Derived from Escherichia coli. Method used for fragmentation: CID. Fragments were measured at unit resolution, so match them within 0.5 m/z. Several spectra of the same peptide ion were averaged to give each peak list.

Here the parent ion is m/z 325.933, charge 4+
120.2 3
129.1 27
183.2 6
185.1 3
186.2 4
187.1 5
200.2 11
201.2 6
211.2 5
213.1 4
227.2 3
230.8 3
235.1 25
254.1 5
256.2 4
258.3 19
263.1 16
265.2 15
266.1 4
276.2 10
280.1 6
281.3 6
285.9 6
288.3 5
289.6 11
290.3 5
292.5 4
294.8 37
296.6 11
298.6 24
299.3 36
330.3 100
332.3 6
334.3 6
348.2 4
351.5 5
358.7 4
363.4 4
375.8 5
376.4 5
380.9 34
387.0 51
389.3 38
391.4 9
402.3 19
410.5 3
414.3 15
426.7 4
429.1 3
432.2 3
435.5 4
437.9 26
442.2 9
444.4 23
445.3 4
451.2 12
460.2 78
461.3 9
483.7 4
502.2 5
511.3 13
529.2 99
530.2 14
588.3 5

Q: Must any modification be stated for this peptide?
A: None.

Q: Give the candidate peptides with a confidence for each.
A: KGLDDLAKPSEK
How sure: near certain, 99%

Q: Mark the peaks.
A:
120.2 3 none
129.1 27 y1-H2O
183.2 6 none
185.1 3 none
186.2 4 b2
187.1 5 none
200.2 11 none
201.2 6 none
211.2 5 none
213.1 4 none
227.2 3 none
230.8 3 none
235.1 25 none
254.1 5 none
256.2 4 none
258.3 19 y7^3 or y2-H2O
263.1 16 none
265.2 15 b5^2
266.1 4 none
276.2 10 y2
280.1 6 none
281.3 6 none
285.9 6 none
288.3 5 none
289.6 11 none
290.3 5 none
292.5 4 none
294.8 37 y5^2
296.6 11 none
298.6 24 none
299.3 36 b3
330.3 100 y6^2
332.3 6 none
334.3 6 none
348.2 4 none
351.5 5 none
358.7 4 none
363.4 4 none
375.8 5 none
376.4 5 none
380.9 34 none
387.0 51 y7^2
389.3 38 none
391.4 9 none
402.3 19 none
410.5 3 none
414.3 15 b4
426.7 4 none
429.1 3 none
432.2 3 none
435.5 4 none
437.9 26 none
442.2 9 y4-H2O
444.4 23 y8^2
445.3 4 none
451.2 12 none
460.2 78 y4
461.3 9 y4 iso1
483.7 4 none
502.2 5 none
511.3 13 b5-H2O
529.2 99 b5
530.2 14 b5 iso1
588.3 5 y5

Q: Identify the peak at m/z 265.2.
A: The ion observed at m/z 265.2 is b5^2. It represents the first 5 residues (KGLDD), charge 2+.

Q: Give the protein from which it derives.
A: Pyruvate dehydrogenase [ubiquinone] (poxB, P07003), residues 344 to 355.

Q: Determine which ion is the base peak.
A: The annotation at m/z 330.3 is y6^2, which stands for the last 6 residues (AKPSEK), charge 2+.

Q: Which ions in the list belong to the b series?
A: b2, b3, b4 and b5.